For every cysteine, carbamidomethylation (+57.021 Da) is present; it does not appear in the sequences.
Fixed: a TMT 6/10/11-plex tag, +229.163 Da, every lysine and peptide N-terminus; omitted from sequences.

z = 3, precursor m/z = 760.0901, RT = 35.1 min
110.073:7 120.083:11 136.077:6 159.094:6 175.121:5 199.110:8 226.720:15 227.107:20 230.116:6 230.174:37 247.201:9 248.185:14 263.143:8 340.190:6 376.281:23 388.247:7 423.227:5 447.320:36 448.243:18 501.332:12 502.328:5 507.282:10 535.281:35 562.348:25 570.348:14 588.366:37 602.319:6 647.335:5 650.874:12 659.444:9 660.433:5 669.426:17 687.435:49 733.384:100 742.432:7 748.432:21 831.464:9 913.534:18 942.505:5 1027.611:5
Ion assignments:
| m/z | ion |
|---|---|
| 159.094 | imm. W |
| 199.110 | int(PE-CO) |
| 227.107 | int(PE) |
| 230.116 | int(TQ) |
| 230.174 | whole tag |
| 340.190 | int(PEL) |
| 376.281 | y1 |
| 388.247 | b2 |
| 447.320 | y2 |
| 448.243 | y5^2+ |
| 501.332 | b3 |
| 502.328 | b3 iso1 |
| 562.348 | y3 |
| 570.348 | b4-H2O |
| 588.366 | b4 |
| 659.444 | a5 |
| 669.426 | b5-H2O |
| 687.435 | b5 |
| 748.432 | y4 |
| 831.464 | y5-CH4SO |
| 913.534 | b7 |
Putative peptide: SALSVPELTQQM[Oxidation]WDAK, probability 0.99
PTMs: oxidation on M12
Molecular formula: C95[13C]8H166N22[15N]2O31S
Matched intensity: 59%
Bond coverage: 10 of 15
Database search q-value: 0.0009
Precursor neutral mass: 2277.248 Da

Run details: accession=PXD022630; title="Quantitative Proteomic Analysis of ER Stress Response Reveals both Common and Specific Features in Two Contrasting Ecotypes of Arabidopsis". Sample species: Arabidopsis thaliana. Experimental condition: material: whole seedlings. Digest: trypsin. Acquired on Q Exactive with HCD.